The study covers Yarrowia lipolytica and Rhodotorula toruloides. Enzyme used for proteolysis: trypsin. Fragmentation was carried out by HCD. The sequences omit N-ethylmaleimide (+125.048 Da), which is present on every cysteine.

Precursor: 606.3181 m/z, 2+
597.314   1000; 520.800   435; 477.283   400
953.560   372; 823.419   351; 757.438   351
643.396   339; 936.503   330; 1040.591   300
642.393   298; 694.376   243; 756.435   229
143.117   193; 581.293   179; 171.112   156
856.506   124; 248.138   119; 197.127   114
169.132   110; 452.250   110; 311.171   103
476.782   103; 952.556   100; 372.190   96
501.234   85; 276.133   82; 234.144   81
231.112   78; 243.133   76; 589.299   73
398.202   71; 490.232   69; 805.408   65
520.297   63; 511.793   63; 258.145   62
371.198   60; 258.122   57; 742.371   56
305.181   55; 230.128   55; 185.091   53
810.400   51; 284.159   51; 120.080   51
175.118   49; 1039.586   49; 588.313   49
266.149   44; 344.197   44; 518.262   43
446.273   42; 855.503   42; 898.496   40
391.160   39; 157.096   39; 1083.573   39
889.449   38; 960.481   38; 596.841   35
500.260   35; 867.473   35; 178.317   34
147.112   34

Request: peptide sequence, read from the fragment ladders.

The precursor is at m/z 606.3181, its charge is 2+, and its neutral mass is 1210.622 Da.

Stepping through the y ions from the C-terminus, beginning from water plus a proton (19.018):
y1 147.112: +128.094 = K
y2 234.144: +87.032 = S
y3 305.181: +71.037 = A
y4 452.250: +147.069 = F
y5 581.293: +129.043 = E
y6 694.376: +113.083 = L/I
y7 823.419: +129.043 = E
y8 936.503: +113.084 = L/I
y9 1083.573: +147.070 = F
The gap from the last y ion to the whole peptide (MH+) is 128.06, which corresponds to Q

Here is the b series, read from the N-terminus and starting from a proton (1.007):
b2 276.133: +275.126 = a gap that fits F + Q, or K + M(+15.99) (order open)
b4 518.262: +242.129 = a gap that fits E + L/I, or K + N (order open)

Sequence matched: QFIEIEFASK (theoretical mass 1210.623 Da). These steps cannot tell L from I.

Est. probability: 99%
Interpreted peaks: 597.314 prec-H2O^2; 823.419 y7; 936.503 y8; 694.376 y6; 581.293 y5; 248.138 a2; 452.250 y4; 372.190 b3-NH3; 501.234 b4-NH3; 276.133 b2; 234.144 y2; 805.408 y7-H2O; 258.122 b2-H2O; 742.371 b6-H2O; 305.181 y3; 120.080 Imm-F; 518.262 b4; 1083.573 y9; 889.449 b7-H2O; 960.481 b8-H2O; 147.112 y1